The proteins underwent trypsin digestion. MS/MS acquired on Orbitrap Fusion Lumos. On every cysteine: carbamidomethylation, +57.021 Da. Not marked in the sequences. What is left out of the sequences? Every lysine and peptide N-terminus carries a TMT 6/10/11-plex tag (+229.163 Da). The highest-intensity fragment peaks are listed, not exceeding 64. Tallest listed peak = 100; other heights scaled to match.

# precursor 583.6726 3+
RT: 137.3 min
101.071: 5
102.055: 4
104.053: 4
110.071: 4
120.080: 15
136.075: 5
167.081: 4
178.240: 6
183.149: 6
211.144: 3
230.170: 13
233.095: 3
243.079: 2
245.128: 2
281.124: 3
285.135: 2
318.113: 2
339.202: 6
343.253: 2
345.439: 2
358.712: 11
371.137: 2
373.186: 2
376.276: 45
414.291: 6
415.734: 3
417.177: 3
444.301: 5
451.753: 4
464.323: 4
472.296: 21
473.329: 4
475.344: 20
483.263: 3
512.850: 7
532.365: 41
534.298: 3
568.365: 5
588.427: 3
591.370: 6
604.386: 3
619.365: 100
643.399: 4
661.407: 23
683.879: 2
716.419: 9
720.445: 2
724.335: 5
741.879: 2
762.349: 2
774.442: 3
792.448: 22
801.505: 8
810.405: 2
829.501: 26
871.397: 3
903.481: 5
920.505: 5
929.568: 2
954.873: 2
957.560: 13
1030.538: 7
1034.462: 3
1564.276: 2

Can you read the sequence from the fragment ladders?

The precursor is at m/z 583.6726, its charge is 3+, and its neutral mass is 1747.996 Da.

We read the y series from the C-terminus, starting from water plus a proton (19.018):
y1 376.276: +357.258 = K(+229.16)
y2 475.344: +99.068 = V
y3 532.365: +57.021 = G
y4 661.407: +129.042 = E
y5 792.448: +131.041 = M
y6 920.505: +128.057 = Q
Whole peptide (MH+) minus the last y ion: 828.50 = a stretch of undetermined residues

From a start of one proton (1.007), the b ions read from the N-terminal end:
b2 472.296: +471.289 = possibly E + L/I, after taking off the terminal +229.16 (order not shown)
b3 619.365: +147.069 = F
b4 716.419: +97.054 = P
b5 829.501: +113.082 = L/I
b6 957.560: +128.059 = Q

Partial sequence: <gap 471.289>FPLQMEGVK. Mass does not tell L from I, so L stands for either.

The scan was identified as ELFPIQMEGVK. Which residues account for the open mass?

471.289 = (+229.16)-EL (calculated 471.290)
Whole peptide: calculated 1747.995 Da, measured 1747.996.

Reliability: very high
Fragment matches:
* 101.071 = immonium Q
* 102.055 = immonium E
* 104.053 = immonium M
* 120.080 = immonium F
* 183.149 = internal PI-CO
* 211.144 = internal PI
* 230.170 = intact tag
* 245.128 = internal FP
* 318.113 = internal MEG
* 339.202 = internal PIQ
* 376.276 = y1
* 417.177 = internal MEGV
* 444.301 = a2
* 451.753 = y6-H2O²⁺
* 472.296 = b2
* 475.344 = y2
* 532.365 = y3
* 591.370 = a3
* 619.365 = b3
* 643.399 = y4-H2O
* 661.407 = y4
* 716.419 = b4
* 774.442 = y5-H2O
* 792.448 = y5
* 801.505 = a5
* 829.501 = b5
* 903.481 = y6-NH3
* 920.505 = y6
* 929.568 = a6
* 957.560 = b6